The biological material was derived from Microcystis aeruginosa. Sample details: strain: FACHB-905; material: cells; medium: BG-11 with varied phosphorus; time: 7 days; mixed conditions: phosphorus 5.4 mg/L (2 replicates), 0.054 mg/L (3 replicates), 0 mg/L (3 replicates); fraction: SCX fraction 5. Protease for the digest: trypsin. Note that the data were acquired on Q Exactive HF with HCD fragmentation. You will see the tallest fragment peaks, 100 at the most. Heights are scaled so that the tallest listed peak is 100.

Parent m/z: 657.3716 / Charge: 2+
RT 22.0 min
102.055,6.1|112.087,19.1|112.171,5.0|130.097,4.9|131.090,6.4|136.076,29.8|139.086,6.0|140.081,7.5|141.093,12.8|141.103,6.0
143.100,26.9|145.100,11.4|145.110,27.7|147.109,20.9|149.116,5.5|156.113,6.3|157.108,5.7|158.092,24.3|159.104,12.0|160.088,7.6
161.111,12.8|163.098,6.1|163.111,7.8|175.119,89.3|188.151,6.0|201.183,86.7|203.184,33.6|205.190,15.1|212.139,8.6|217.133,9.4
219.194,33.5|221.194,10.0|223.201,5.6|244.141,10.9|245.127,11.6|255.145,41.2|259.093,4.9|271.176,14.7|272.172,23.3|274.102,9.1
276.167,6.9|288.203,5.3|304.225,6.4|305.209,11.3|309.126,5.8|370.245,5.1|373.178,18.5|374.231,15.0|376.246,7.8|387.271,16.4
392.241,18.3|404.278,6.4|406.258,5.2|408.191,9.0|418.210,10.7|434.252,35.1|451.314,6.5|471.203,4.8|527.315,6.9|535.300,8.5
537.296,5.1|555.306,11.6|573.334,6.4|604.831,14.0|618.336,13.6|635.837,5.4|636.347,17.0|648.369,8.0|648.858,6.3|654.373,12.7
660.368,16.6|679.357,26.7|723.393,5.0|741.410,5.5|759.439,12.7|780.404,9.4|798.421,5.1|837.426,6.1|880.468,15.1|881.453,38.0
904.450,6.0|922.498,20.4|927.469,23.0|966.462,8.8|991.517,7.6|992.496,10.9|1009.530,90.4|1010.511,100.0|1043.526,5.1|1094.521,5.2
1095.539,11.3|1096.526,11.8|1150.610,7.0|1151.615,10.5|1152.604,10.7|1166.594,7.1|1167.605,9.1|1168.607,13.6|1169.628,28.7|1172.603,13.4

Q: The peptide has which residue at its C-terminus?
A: Arginine [R].

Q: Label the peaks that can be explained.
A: E immonium (102.055), R-NH3 immonium (112.087), Y immonium (136.076), y1-H2O (157.108), y1-NH3 (158.092), y1 (175.119), y2-NH3 (271.176), int SGE (274.102), y2 (288.203), y3-NH3 (370.245), y3 (387.271), b1 (392.241), a2 (527.315), b2-H2O (537.296), b2 (555.306), y5 (573.334), p-H2O++ (648.369), p-NH3++ (648.858), b3 (654.373), y6 (660.368), b4-H2O (723.393), b4 (741.410), y7 (759.439), b5 (798.421), y8 (922.498), b6 (927.469)

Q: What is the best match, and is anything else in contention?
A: [iTRAQ8plex]-SYVSGEVLR
Certainty: 99%

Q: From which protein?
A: PHA-specific acetoacetyl-CoA reductase (phaB, B0JWU0), residues 223 to 231.

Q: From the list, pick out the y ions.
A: y1, y2, y3, y5, y6, y7 and y8.